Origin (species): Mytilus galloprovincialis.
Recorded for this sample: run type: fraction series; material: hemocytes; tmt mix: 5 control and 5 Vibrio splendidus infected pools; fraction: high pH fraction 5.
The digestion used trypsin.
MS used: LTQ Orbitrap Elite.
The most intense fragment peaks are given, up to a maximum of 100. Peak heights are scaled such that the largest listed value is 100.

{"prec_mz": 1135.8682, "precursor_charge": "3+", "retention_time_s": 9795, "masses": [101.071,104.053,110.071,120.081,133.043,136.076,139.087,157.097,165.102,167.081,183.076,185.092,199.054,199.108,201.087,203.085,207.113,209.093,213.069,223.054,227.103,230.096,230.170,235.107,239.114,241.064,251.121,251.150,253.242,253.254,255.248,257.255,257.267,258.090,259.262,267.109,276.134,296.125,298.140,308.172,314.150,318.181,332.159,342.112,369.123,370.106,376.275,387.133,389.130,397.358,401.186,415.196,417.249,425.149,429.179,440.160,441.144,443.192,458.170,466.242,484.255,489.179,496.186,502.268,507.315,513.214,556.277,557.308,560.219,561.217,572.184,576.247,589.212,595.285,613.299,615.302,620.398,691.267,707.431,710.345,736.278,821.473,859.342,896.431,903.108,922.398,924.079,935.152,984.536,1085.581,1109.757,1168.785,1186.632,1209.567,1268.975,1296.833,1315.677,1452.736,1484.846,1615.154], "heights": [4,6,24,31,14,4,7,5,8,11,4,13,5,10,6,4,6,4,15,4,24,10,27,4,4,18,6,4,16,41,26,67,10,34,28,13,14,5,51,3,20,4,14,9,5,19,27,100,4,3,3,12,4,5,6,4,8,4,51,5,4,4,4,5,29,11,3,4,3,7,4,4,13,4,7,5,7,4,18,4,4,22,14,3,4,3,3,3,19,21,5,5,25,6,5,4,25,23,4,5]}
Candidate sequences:
1. C(cam)PEAMFQPSFLGMESAGLHETTYNSIMK(tmt), probability 0.99
Molecular formula: C146[13C]4H230N35[15N]O46S4 | Explained intensity: 64% | Bonds covered: 15 of 27 | Protein match: Actin beta/gamma 1 (MGAL_10B046341, A0A8B6ERS1) | Location: 258-285 | Measured neutral mass: 3404.583 Da | Residues the ladder does not order: C1-P2, Q7-L18
Marked peaks:
y1: 376.28
y2: 507.32
y3: 620.40
y4: 707.43
y5: 821.47
y6: 984.54
y7: 1085.58
y8: 1186.63
y9: 1315.68
y10: 1452.74
b2: 258.09
b3: 387.13
b4: 458.17
b5: 589.21
b6: 736.28
y6-NH3++: 484.26
b3-H2O: 369.12
b4-H2O: 440.16
a1: 133.04
a2: 230.10
a5: 561.22
int. PS-CO: 157.10
int. PS-H2O: 167.08
int. EA-H2O: 183.08
int. PS: 185.09
int. PE-CO: 199.11
int. EA: 201.09
int. AM: 203.09
int. SF-CO: 207.11
int. PE-H2O: 209.09
int. PE: 227.10
int. SF: 235.11
int. HE-CO: 239.11
int. LH: 251.15
int. HE: 267.11
int. FQ: 276.13
int. PEA: 298.14
int. GLH: 308.17
int. PSF-H2O: 314.15
int. FLG: 318.18
int. PSF: 332.16
int. PEAM: 429.18
int. PSFLG: 502.27
int. PEAMF: 576.25
immonium Q: 101.07
immonium M: 104.05
immonium H: 110.07
immonium F: 120.08
immonium Y: 136.08
cleaved tag: 230.17